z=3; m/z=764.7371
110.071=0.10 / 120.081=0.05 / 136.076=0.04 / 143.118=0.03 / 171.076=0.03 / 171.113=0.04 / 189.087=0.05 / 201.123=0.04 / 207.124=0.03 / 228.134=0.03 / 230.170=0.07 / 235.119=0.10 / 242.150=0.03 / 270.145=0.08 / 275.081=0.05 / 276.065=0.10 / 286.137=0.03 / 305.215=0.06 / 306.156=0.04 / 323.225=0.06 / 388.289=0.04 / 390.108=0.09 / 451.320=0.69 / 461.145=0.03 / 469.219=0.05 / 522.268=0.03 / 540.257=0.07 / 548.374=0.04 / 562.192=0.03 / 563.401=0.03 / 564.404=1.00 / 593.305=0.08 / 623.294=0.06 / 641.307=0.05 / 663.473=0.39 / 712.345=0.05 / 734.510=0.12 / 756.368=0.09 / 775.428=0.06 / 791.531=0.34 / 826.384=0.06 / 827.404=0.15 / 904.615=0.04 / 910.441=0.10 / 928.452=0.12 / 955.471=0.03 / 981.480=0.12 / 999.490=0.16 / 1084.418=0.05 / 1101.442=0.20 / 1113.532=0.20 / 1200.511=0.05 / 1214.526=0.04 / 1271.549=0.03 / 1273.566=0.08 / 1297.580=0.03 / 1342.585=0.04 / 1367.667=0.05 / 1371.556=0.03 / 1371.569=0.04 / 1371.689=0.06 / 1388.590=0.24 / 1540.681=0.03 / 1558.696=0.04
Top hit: STVPHAYATANC(+57.02)DLGAVLK(+304.21)
Estimated confidence: 99%
Close rivals: none
Modified residues: carbamidomethylation on C12 and a TMTpro tag on K19; Precursor neutral mass: 2291.189 Da
Assigned peaks:
ion	m/z
y1+ +K(+304.21)	451.320
y2+ +L	564.404
y3+ +V	663.473
y4+ +A	734.510
y5+ +G	791.531
y6+ +L	904.615
b2+ +ST	189.087
b5+ +VPH	522.268
b6+ +A	593.305
b7+ +Y	756.368
b8+ +A	827.404
b9+ +T	928.452
b10+ +A	999.490
b11+ +N	1113.532
b12+ +C(+57.02)	1273.566
b13+ +D	1388.590
b15+ +LG	1558.696
b2-H2O+	171.076
b3-H2O+	270.145
b9-H2O+	910.441
b10-H2O+	981.480
b13-NH3+	1371.569
b15-H2O+	1540.681
internal LG-CO	143.118
internal LG	171.113
internal TV	201.123
internal PH-CO	207.124
internal GAV	228.134
internal PH	235.119
internal LGA	242.150
internal NC(+57.02)	275.081
internal C(+57.02)D	276.065
internal PHA	306.156
internal NC(+57.02)D	390.108
internal ANC(+57.02)D	461.145
internal PHAY	469.219
internal PHAYA	540.257
internal PHAYAT	641.307
immonium H	110.071
immonium Y	136.076
intact tag	305.215

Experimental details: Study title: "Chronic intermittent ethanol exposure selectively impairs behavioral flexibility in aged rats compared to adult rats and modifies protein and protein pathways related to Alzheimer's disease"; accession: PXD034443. Sample species: Rattus norvegicus. The sample: material: hippocampus; time: young adult (8 weeks old at start); tmt mix: ethanol gavage and water gavage rats; fraction: 21. Proteolysis: trypsin. Instrument of acquisition: Q Exactive HF.